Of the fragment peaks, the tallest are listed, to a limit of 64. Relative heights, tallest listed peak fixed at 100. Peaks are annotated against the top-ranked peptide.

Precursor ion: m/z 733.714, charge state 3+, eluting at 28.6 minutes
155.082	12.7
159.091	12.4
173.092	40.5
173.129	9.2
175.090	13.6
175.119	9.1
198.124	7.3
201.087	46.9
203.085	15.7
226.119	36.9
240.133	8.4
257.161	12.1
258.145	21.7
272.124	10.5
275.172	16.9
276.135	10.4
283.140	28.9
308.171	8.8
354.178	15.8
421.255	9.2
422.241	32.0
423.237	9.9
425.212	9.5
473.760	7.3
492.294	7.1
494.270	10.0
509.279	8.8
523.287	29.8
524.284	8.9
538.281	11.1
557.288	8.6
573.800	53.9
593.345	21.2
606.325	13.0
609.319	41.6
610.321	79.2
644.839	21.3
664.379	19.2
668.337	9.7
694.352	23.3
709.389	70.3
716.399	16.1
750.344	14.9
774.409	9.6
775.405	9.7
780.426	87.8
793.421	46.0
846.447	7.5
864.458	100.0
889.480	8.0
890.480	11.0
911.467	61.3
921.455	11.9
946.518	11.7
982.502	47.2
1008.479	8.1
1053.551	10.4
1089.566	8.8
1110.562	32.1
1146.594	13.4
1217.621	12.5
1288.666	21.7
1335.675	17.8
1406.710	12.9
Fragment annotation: 275.172 -> y2 +QK, 422.241 -> y3 +F, 523.287 -> y4 +T, 610.321 -> y5 +S, 709.389 -> y6 +V, 780.426 -> y7 +A, 911.467 -> y8 +M, 982.502 -> y9 +A, 1110.562 -> y11 +GA, 1335.675 -> y13 +PQ, 668.337 -> y13++, 1406.710 -> y14 +A, 201.087 -> b2 +AE, 272.124 -> b3 +A, 557.288 -> b6 +TAL, 694.352 -> b7 +H, 793.421 -> b8 +V, 864.458 -> b9 +A, 1089.566 -> b11 +PQ, 1146.594 -> b12 +G, 573.800 -> b12++, 1217.621 -> b13 +A, 609.319 -> b13++, 1288.666 -> b14 +A, 644.839 -> b14++, 257.161 -> y2-H2O, 258.145 -> y2-NH3, 775.405 -> b8-H2O, 846.447 -> b9-H2O, 173.092 -> a2, 175.090 -> internal AM-CO, 198.124 -> internal PQ-CO, 203.085 -> internal AM, 226.119 -> internal PQ, 276.135 -> internal FQ, 283.140 -> internal PQG, 308.171 -> internal HVA, 354.178 -> internal APQG, 421.255 -> internal ALHV, 423.237 -> internal TALH, 425.212 -> internal PQGAA
Peptide call: AEATALHVAPQGAAMAVSTFQK 0.99
PTMs: none; Theoretical neutral mass: 2198.1154 Da; Backbone bonds with an ion: 16 of 21; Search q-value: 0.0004; Order taken from the database: A1-E2, T4-L6, P10-Q11, Q21-K22

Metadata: The biological source of the sample is Ursus arctos arctos. The sample: material: blood plasma (EDTA); extract: 50K MWCO filter permeate. Peptides were generated by digestion with trypsin. Instrument and fragmentation method: Q Exactive HF, HCD.